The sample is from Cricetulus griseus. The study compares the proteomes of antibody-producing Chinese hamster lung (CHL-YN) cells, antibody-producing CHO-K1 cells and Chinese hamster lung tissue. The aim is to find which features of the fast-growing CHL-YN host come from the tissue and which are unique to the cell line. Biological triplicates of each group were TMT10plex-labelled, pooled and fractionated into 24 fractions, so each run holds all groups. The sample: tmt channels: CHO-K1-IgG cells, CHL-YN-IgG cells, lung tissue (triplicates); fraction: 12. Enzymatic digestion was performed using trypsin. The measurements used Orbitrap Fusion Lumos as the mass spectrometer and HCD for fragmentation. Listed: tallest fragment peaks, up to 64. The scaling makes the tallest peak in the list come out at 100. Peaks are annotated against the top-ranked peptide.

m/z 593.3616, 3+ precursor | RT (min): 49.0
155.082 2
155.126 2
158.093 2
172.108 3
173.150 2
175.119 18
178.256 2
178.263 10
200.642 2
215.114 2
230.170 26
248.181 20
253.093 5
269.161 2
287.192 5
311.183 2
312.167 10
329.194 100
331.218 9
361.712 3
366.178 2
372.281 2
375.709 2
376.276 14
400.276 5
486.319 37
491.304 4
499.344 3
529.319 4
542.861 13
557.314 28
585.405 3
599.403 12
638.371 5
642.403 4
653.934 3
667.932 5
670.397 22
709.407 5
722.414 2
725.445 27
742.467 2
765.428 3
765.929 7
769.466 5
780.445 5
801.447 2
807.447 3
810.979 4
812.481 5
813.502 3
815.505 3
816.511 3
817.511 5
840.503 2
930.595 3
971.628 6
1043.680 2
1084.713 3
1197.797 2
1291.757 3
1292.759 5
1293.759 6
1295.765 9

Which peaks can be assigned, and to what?
y1+ +R 175.119
y3+ +PG 329.194
y7+ 807.447
b1+ +(+229.16)-G 287.192
b2+ +I 400.276
b3+ +V 499.344
b5+ +K(+229.16)D 971.628
b5++ 486.319
b6+ +I 1084.713
b6++ 542.861
b7+ +I 1197.797
b7++ 599.403
b8++ +H 667.932
b9++ +D 725.445
y1-NH3+ 158.093
y2-NH3+ 215.114
y3-H2O+ 311.183
y3-NH3+ 312.167
a2+ 372.281
internal-PG 155.082
internal-HD 253.093
internal-IHD 366.178
cleaved tag 230.170

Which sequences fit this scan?
(+229.16)-GIVK(+229.16)DIIHDPGR
Est. probability: 99%